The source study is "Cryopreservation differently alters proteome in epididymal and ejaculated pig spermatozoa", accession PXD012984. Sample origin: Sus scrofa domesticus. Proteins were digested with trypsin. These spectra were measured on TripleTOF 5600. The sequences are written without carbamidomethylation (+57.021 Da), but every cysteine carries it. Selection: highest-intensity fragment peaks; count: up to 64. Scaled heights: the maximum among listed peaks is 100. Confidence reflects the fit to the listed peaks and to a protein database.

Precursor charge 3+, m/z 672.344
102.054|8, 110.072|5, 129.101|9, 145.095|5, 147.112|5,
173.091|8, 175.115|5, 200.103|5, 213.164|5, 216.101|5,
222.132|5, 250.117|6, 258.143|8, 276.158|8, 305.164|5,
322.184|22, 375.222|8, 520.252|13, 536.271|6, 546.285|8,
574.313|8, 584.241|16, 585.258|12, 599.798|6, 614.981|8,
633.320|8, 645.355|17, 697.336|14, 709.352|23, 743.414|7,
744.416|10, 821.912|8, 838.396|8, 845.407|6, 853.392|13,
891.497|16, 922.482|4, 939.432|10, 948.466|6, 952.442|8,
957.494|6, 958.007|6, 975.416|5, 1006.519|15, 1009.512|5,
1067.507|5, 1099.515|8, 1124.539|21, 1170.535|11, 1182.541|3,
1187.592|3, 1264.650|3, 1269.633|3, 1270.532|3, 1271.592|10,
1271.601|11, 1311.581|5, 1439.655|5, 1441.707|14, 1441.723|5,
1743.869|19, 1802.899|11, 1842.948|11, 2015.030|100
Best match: TAVTHDREVDFVAQAVEK
Certainty: near certain, 99%
Modified residues: none
Molecular formula: C87H139N25O30
Intensity explained: 53%
Backbone bonds with an ion: 12 of 17
Observed mass: 2014.010 Da
Fragment ions:
mz,ion
102.054,Imm-E
110.072,Imm-H
129.101,y1-H2O
145.095,a2
147.112,y1
173.091,b2
258.143,y2-H2O
276.158,y2
375.222,y3
574.313,y5
614.981,y16^3+
645.355,y6
744.416,y7
821.912,y14^2+
891.497,y8
948.466,y17-H2O^2+
957.494,y17^2+
1006.519,y9
1009.512,b9
1124.539,b10
1271.601,b11
1441.707,b13
1743.869,y15
1842.948,y16
2015.030,parent